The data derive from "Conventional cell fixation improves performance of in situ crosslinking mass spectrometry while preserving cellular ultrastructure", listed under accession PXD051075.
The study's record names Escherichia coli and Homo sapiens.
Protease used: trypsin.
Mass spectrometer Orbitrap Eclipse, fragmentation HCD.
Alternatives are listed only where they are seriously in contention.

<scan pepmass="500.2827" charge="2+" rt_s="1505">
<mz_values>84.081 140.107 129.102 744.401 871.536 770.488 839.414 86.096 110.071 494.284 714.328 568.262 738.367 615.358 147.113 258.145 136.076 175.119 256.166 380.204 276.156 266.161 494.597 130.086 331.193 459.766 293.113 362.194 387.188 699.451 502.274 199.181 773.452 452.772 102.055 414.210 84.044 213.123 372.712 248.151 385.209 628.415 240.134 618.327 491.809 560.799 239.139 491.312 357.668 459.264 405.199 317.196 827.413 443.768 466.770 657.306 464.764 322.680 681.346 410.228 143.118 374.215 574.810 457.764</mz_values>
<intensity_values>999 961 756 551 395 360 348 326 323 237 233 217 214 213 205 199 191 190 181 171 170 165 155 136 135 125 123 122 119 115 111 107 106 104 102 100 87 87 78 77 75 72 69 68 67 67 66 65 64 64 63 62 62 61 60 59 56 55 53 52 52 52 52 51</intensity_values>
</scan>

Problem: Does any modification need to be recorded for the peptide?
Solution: Modified: yes (propionylation on K2).

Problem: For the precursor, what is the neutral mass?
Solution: M = (m/z − 1.00728) × 2 = 998.551 Da.

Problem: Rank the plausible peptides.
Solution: AK[Propionyl]ELQQAR (prob. 90%)

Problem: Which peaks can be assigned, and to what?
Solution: 175.12 y1, 374.22 y3, 502.27 y4, 615.36 y5, 744.40 y6, 464.76 y7++, 256.17 b2, 385.21 b3, 239.14 b2-NH3, 84.04 imm(E-H2O), 86.10 imm(L/I), 102.06 imm(E)

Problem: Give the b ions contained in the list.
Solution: b2 and b3.

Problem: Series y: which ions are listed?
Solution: y1, y3, y4, y5, y6 and y7.

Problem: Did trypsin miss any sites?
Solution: None present.